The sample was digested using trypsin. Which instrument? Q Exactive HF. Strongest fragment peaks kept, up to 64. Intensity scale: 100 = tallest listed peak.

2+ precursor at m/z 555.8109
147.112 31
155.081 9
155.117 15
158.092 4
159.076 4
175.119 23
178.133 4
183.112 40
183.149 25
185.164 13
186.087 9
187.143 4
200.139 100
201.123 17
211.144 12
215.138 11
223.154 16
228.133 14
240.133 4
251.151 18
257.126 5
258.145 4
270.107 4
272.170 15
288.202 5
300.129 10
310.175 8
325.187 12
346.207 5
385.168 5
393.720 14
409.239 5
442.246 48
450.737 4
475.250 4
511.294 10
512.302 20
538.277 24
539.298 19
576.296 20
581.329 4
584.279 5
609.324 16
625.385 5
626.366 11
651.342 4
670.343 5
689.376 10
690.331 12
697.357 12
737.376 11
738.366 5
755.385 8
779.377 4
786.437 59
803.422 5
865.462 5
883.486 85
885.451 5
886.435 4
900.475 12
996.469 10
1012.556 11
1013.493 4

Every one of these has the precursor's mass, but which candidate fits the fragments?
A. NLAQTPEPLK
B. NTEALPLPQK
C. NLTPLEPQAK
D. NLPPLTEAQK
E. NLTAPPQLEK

Best fit: D
Count the b and y ions that match: 4 for A, 1 for B, 5 for C, 11 for D and 4 for E.

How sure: secure, 99%
Explained peaks: 147.11: y_1 | 346.21: y_3 | 475.25: y_4 | 576.30: y_5 | 689.38: y_6 | 786.44: y_7 | 393.72: y_7++ | 883.49: y_8 | 442.25: y_8++ | 228.13: b_2 | 325.19: b_3 | 258.15: y_2-NH3 | 200.14: a_2 | 183.15: int(LP-CO) | 187.14: int(LT-CO) | 211.14: int(LP) | 215.14: int(LT) | 609.32: int(PPLTEA)